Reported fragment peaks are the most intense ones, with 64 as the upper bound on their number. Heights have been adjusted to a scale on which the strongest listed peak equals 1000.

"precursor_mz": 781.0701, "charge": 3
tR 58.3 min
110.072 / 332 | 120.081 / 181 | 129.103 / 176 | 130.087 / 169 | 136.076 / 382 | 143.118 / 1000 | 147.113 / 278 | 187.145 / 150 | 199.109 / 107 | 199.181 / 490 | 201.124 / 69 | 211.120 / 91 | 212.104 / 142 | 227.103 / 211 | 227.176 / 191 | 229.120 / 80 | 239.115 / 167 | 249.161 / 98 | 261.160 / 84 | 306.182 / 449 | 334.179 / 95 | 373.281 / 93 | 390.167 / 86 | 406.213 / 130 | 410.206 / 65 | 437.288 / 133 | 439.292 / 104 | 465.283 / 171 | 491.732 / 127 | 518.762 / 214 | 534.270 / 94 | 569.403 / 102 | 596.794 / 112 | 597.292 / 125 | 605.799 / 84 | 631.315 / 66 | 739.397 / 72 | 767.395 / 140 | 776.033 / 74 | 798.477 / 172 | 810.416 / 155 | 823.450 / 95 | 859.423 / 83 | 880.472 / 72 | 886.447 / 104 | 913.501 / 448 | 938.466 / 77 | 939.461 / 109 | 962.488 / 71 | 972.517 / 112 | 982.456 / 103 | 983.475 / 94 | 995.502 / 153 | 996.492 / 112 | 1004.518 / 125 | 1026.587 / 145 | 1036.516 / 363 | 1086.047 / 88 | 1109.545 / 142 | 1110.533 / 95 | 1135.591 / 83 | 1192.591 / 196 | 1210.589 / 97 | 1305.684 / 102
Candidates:
#1 [Carbamidomethyl]-LYAEERYPILPEYLQC[Carbamidomethyl]VK (0.80)
Measured neutral mass: 2340.188 Da
Peak annotations: 129.103 (y1-H2O); 130.087 (y1-NH3); 136.076 (imm. Y); 143.118 (a1); 147.113 (y1); 199.109 (internal-PE-CO); 199.181 (internal-IL-CO); 227.103 (internal-PE); 227.176 (internal-IL); 306.182 (a2); 334.179 (b2); 390.167 (internal-PEY); 406.213 (y3); 410.206 (b6++); 491.732 (b7++); 518.762 (y8++); 534.270 (y4); 596.794 (b9++); 597.292 (b9++ isotope); 810.416 (y6); 939.461 (y7); 982.456 (b7); 995.502 (y16-H2O++); 1004.518 (y16++); 1036.516 (y8); 1086.047 (y17++); 1192.591 (b9); 1305.684 (b10)

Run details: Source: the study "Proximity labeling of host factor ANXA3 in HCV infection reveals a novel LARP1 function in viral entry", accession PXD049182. The sample: organism: Homo sapiens; hepatitis C virus; strain: Huh7.5; material: cell lysate streptavidin pull-down; extract: biotinylated proteins, streptavidin enrichment, in-gel trypsin digest. Protease for the digest: trypsin. MS instrument: Q Exactive | fragmentation: HCD.